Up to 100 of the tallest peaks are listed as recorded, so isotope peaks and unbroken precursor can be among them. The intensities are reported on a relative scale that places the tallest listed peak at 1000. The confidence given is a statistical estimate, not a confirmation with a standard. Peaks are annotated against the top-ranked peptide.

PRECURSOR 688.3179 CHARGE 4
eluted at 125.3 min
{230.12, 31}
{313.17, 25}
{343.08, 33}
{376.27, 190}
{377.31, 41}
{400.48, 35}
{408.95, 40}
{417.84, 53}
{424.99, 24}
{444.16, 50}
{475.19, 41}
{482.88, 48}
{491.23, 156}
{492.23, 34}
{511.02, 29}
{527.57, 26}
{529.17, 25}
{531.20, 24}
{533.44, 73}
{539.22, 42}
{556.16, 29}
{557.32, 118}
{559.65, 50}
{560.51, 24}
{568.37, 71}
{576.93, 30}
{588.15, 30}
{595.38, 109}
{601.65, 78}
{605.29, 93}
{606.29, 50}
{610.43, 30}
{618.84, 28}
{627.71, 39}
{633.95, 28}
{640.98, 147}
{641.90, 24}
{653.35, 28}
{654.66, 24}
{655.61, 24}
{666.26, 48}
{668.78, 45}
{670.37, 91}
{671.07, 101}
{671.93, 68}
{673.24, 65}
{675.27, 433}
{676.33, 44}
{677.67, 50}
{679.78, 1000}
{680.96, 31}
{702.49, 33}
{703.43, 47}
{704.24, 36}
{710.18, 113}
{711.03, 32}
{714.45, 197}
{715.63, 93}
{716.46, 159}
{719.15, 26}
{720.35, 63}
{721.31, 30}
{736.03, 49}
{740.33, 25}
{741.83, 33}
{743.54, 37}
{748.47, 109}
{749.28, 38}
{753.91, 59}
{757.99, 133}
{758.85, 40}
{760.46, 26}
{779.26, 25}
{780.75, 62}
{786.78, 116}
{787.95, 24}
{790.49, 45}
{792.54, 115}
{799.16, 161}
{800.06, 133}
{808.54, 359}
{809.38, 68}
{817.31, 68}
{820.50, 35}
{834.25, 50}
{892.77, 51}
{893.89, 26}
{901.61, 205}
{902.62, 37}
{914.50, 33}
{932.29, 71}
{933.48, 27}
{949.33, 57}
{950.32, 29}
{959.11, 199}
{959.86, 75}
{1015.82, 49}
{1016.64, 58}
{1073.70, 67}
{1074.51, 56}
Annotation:
  376.27 y1
  491.23 y2
  605.29 y3
  720.35 y4
  949.33 y6
  640.98 b9++
  714.45 b10++
  757.99 b11++
  808.54 b12++
  901.61 b13++
  959.11 b14++
  492.23 y2 M+1
  721.31 y4 M+1
  950.32 y6 M+1
Proposed peptides:
#1 [TMT6plex]-FFTSHN[Deamidated]GMQFSTWDNDNDK[TMT6plex] [95%]
Error: -2.2 ppm
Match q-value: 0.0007
From protein: Fibrinogen gamma chain (FGG, P02679)
Protein positions: 329-347
Stretches of unproven order: F1-Q9

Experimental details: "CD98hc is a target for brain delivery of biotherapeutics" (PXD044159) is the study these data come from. Organism: Homo sapiens. Proteins were digested with trypsin. Acquisition: CID on Orbitrap Fusion. Fragments were measured at unit resolution, so match them within 0.5 m/z.